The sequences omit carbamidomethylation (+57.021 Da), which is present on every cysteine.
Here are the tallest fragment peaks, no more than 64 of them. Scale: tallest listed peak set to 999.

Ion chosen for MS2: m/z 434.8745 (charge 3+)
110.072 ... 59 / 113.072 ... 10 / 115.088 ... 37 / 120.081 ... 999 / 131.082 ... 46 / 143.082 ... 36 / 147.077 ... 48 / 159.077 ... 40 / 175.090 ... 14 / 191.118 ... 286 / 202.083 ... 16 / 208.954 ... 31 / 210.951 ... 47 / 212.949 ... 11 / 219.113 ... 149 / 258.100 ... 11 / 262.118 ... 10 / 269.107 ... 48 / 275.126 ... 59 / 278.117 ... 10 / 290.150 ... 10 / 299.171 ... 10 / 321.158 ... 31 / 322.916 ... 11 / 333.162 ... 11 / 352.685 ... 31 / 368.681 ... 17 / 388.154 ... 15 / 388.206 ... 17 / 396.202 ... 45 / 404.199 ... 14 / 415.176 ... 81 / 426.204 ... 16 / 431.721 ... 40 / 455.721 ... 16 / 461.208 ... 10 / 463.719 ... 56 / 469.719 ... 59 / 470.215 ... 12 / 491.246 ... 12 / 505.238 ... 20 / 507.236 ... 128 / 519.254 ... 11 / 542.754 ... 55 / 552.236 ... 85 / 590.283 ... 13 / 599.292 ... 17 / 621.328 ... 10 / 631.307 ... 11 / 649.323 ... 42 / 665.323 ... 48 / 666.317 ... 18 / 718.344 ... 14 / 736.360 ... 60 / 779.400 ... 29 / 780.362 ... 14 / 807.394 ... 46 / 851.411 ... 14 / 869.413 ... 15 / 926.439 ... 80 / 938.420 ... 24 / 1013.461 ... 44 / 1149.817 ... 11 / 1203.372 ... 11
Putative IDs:
* FAASGGFLHHMAG [confident, 99%]
Chemical formula: C59H83N17O15S
Monoisotopic mass: 1301.5975 Da
Precursor error: +3.2 ppm
Bonds covered: 9 of 12
Source protein: Polymerase delta-interacting protein 3 (POLDIP3, Q9BY77)
Organism: Homo sapiens
Assigned peaks: 120.081: Imm-F | 191.118: a2 | 219.113: b2 | 507.236: y10++ | 552.236: y5 | 415.176: y4 | 926.439: y9 | 275.126: int. HH | 110.072: Imm-H | 463.719: y9++ | 542.754: y11++ | 269.107: int. HM | 665.323: y6 | 147.077: y2 | 131.082: int. AS-CO | 1013.461: y10 | 159.077: int. AS | 115.088: int. AA-CO | 143.082: int. AA | 202.083: int. SGG | 869.413: y8 | 333.162: y6++ | 519.254: int. LHHM | 262.118: int. GGF | 278.117: y3 | 290.150: b3

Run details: Sample organism: Homo sapiens. Peptide fragmentation: HCD.